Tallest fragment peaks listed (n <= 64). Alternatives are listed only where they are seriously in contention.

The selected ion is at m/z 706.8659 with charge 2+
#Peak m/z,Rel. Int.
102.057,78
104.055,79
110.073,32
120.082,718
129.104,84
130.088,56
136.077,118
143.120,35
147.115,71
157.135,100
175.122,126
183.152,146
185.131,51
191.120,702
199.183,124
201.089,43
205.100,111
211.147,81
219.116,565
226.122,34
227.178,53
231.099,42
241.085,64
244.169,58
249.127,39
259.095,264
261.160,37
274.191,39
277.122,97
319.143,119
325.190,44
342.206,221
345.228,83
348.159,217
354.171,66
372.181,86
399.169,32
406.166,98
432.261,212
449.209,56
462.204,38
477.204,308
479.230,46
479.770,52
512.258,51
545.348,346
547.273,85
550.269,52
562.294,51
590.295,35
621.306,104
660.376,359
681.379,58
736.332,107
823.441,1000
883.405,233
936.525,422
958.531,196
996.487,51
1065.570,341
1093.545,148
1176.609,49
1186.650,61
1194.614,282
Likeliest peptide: AFEEIYDLSAVR
Confidence: 99%
Monoisotopic mass: 1411.6983 Da
Precursor mass error: +13.4 ppm
Observed mass: 1411.717 Da
Stretches of unproven order: A1-F2
Annotation:
102.06,E immonium
120.08,F immonium
136.08,Y immonium
175.12,y1
191.12,a2
219.12,b2
231.10,int. EE-CO
241.09,int. EE-H2O
249.13,int. FE-CO
259.10,int. EE
274.19,y2
277.12,int. FE
345.23,y3
348.16,b3
354.17,int. EEI-H2O
372.18,int. EEI
406.17,int. FEE
432.26,y4
449.21,a4
477.20,b4
545.35,y5
562.29,a5
590.30,b5
660.38,y6
823.44,y7
936.53,y8
1065.57,y9
1176.61,y10-H2O
1194.61,y10

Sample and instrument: Recorded for this sample: material: bacterial cells; medium: meat simulation medium; time: exponential growth phase. Digestion protease: trypsin. Setup: Q Exactive HF-X, HCD.